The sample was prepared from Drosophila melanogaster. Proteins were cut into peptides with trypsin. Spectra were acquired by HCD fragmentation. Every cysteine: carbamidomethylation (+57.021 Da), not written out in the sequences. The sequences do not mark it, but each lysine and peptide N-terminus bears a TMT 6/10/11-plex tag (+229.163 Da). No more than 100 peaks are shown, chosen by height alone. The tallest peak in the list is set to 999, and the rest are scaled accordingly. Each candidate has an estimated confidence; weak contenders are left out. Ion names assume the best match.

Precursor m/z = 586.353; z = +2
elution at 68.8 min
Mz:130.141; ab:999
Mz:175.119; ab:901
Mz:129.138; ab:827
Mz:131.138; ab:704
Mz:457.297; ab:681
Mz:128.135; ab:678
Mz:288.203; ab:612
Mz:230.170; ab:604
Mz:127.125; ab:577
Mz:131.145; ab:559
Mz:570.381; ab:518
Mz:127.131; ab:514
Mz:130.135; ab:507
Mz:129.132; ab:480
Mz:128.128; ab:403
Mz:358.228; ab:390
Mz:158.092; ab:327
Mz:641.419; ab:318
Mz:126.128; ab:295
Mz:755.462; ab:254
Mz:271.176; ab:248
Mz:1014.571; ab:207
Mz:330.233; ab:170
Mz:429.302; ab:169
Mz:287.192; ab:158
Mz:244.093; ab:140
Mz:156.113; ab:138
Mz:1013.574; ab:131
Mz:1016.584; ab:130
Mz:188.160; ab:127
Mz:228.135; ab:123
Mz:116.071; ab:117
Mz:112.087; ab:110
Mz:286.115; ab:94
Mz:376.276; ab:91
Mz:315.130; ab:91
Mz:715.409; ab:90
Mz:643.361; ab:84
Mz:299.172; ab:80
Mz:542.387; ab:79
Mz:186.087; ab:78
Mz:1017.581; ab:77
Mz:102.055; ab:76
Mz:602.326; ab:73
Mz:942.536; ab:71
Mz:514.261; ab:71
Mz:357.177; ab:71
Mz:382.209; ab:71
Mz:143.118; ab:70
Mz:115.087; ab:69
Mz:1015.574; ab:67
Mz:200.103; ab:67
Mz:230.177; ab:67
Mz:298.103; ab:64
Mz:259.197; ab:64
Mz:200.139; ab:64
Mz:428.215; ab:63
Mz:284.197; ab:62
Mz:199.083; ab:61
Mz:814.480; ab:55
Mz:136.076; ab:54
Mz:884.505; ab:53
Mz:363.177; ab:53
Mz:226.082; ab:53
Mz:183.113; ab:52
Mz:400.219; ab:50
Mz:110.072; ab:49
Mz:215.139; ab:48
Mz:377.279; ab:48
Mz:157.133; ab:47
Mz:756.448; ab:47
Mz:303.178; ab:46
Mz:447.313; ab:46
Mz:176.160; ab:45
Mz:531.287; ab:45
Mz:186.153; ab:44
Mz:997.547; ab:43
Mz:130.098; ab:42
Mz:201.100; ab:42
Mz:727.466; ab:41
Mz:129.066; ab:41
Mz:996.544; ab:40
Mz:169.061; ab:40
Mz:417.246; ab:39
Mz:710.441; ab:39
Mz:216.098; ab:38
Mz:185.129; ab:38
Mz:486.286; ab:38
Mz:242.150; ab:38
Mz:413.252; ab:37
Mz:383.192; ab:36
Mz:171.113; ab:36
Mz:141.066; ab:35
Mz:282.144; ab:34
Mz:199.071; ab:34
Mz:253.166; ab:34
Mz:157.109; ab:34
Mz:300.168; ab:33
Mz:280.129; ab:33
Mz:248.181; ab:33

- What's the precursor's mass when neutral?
  Evaluating 2 × (m/z − 1.00728) gives 1170.691 Da.

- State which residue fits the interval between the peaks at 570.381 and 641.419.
  Peak-to-peak difference 71.038; matches alanine (A), residue mass 71.037.

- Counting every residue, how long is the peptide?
  9 residues in total.

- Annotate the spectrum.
  175.12: y1, 288.20: y2, 417.25: y3, 531.29: y4, 602.33: y5, 715.41: y6, 814.48: y7, 287.19: b1, 358.23: b2, 457.30: b3, 570.38: b4, 641.42: b5, 755.46: b6, 884.51: b7, 157.11: y1-H2O, 158.09: y1-NH3, 271.18: y2-NH3, 400.22: y3-NH3, 514.26: y4-NH3, 259.20: a1, 330.23: a2, 429.30: a3, 542.39: a4, 727.47: a6, 143.12: int(AV-CO), 157.13: int(LA-CO), 171.11: int(AV), 185.13: int(LA), 186.09: int(AN), 216.10: int(NE-CO), 226.08: int(NE-H2O), 244.09: int(NE), 284.20: int(AVL), 299.17: int(LAN), 315.13: int(ANE), 357.18: int(NEL), 428.22: int(LANE), 102.06: immonium E, 112.09: immonium R-NH3, 230.17: intact tag, 126.13: tag reporter, 127.13: tag reporter, 127.13: tag reporter, 128.13: tag reporter, 128.14: tag reporter, 129.13: tag reporter, 129.14: tag reporter, 130.14: tag reporter, 130.14: tag reporter, 131.14: tag reporter, 131.15: tag reporter

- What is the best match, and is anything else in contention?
  GAVLANELR (confident, 99%)

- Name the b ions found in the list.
  b1, b2, b3, b4, b5, b6 and b7.

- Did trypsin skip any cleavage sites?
  None present.